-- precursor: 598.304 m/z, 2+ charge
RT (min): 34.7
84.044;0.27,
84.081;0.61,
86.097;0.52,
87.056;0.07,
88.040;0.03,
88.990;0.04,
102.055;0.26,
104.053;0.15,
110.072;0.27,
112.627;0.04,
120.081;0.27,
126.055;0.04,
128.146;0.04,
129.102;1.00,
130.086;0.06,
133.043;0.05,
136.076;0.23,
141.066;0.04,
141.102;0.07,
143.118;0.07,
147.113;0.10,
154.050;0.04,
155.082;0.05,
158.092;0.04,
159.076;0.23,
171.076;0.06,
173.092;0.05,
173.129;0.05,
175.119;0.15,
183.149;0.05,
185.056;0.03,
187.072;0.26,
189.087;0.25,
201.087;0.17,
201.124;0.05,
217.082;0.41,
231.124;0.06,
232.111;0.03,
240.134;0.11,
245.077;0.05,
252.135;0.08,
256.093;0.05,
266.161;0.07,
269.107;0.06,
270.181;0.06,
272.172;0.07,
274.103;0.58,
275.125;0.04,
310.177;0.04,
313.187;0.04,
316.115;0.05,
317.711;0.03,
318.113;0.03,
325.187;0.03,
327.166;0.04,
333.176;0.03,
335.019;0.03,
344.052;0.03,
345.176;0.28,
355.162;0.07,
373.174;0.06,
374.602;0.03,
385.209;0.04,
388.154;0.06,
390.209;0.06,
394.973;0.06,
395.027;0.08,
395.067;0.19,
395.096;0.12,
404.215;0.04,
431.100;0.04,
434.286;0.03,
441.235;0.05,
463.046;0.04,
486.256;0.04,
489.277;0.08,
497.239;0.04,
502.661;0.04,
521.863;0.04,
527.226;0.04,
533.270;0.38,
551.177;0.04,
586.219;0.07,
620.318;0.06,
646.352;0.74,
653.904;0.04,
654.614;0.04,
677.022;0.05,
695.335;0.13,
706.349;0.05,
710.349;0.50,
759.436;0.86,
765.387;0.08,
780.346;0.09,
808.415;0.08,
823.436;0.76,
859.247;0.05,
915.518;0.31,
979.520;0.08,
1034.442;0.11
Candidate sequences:
1. SEGVLLSTM(ox)SR (99%)
Monoisotopic mass: 1194.5914 Da; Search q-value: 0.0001; Protein: Golgi snare bet1-related (A0A3Q0KLS4); Protein's organism: Schistosoma mansoni; Precursor neutral mass: 1194.593 Da
Matched peaks:
175.119: y1 +R
710.349: y6
823.436: y7 +L
979.520: y9 +GV
217.082: b2 +SE
274.103: b3 +G
373.174: b4 +V
486.256: b5 +L
158.092: y1-NH3
533.270: y5-CH4SO
646.352: y6-CH4SO
759.436: y7-CH4SO
256.093: b3-H2O
355.162: b4-H2O
189.087: a2
345.176: a4
270.181: int GVL
84.044: immonium E-H2O
86.097: immonium L/I
102.055: immonium E
104.053: immonium M

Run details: The sample originates from Schistosoma mansoni. Sample conditions: material: esophageal fragment; time: adult, 45 days after mouse infection. Digestion: trypsin.